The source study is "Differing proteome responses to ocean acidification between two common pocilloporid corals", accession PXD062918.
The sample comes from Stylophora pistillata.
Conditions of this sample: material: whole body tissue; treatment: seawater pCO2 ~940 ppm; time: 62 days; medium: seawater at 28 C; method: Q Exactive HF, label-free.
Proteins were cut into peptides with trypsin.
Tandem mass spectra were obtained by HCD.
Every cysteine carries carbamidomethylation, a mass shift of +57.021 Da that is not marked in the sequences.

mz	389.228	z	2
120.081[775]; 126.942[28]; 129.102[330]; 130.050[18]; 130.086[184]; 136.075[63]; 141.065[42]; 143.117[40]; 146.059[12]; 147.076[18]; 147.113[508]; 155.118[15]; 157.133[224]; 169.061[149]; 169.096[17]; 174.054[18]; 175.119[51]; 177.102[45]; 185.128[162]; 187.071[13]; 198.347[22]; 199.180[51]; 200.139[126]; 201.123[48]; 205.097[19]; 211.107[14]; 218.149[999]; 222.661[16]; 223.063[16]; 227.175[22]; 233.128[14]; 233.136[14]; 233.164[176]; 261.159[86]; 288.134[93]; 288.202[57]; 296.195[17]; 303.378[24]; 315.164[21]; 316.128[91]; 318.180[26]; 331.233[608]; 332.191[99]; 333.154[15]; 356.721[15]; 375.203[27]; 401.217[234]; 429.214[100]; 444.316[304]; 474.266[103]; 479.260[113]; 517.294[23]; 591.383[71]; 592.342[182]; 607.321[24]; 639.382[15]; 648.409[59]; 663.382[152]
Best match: EGFLIAK
ID confidence: 0.99
Formula: C37H60N8O10 | Explained intensity: 77% | Backbone bonds with an ion: 6 of 6 | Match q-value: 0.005 | Precursor neutral mass: 776.441 Da | Stretches of unproven order: none
Labelled peaks:
m/z 147.113: y1+
m/z 218.149: y2+
m/z 331.233: y3+
m/z 444.316: y4+
m/z 222.661: y4++
m/z 591.383: y5+
m/z 296.195: y5++
m/z 648.409: y6+
m/z 187.071: b2+
m/z 129.102: y1-H2O+
m/z 130.086: y1-NH3+
m/z 200.139: y2-H2O+
m/z 201.123: y2-NH3+
m/z 169.061: b2-H2O+
m/z 316.128: b3-H2O+
m/z 429.214: b4-H2O+
m/z 157.133: internal IA-CO
m/z 177.102: internal GF-CO
m/z 185.128: internal IA
m/z 199.180: internal LI-CO
m/z 205.097: internal GF
m/z 227.175: internal LI
m/z 233.164: internal FL-CO
m/z 261.159: internal FL
m/z 318.180: internal GFL
m/z 120.081: immonium F